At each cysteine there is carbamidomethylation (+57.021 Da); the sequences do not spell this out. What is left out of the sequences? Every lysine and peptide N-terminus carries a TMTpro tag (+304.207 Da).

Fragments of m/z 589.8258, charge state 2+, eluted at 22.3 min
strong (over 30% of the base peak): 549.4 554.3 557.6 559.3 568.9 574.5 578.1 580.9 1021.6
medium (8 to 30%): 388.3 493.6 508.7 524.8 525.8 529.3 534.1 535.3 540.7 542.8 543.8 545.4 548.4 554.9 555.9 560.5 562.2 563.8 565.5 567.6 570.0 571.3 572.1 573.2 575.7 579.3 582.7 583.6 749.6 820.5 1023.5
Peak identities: prec-H2O++ (580.9), b6 (749.6), b7 (820.5)
Top candidate: SSAAAGAPSR (confidence 60%)
Observed mass: 1177.637 Da

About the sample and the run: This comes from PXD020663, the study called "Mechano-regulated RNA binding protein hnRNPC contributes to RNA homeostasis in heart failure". Organism: Homo sapiens. Proteins were digested with trypsin. Instrument and fragmentation method: Orbitrap Fusion Lumos, CID. MS2 resolution: low (0.5 m/z tolerance).